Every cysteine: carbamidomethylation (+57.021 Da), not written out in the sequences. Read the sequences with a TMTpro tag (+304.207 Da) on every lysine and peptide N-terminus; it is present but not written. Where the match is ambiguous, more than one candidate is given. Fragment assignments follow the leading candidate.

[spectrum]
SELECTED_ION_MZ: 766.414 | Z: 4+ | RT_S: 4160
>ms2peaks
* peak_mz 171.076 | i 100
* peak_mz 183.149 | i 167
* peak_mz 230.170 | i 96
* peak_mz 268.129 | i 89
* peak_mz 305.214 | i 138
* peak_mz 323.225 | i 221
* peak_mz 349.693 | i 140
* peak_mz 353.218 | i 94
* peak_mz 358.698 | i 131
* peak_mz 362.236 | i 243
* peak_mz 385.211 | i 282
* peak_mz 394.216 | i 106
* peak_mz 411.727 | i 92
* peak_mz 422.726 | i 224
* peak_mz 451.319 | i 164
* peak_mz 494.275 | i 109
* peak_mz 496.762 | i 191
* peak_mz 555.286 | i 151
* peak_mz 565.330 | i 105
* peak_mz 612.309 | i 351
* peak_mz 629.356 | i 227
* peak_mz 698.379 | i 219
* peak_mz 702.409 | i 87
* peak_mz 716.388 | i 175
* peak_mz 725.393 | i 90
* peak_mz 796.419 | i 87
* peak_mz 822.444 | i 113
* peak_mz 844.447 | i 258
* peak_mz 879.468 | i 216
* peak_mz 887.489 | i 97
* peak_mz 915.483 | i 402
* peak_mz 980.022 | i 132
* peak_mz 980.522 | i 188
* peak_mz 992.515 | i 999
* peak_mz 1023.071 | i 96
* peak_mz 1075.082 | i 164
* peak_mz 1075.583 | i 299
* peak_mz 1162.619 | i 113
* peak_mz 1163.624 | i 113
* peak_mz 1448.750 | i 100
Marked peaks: y5 (555.286), y6 +G (612.309), y7 +I (725.393), y8 +P (822.444), y8^2+ (411.727), y9 +G (879.468), y10 +P[+15.9949] (992.515), y10^2+ (496.762), y12 +GL (1162.619), b1 +G (362.236), b4 +PP[+15.9949]G (629.356), b5 +S (716.388), b7 +AG (844.447), b8 +A (915.483), b5-H2O (698.379), a8 (887.489), internal P[+15.9949]G (171.076), internal PP[+15.9949]G (268.129), internal PGKD (702.409), cleaved tag (305.214), y12 13C (1163.624)
Candidate sequences:
- GPP[+15.9949]GSAGAPGKDGLNGLP[+15.9949]GPIGP[+15.9949]P[+15.9949]GPR (20%)
- GPP[+15.9949]GSAGAPGKDGLNGLP[+15.9949]GPIGPP[+15.9949]GP[+15.9949]R (20%)

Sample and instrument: The sample material stems from Homo sapiens. The digestion used trypsin. The instrument in this experiment was Orbitrap Exploris 480; ions were fragmented by HCD.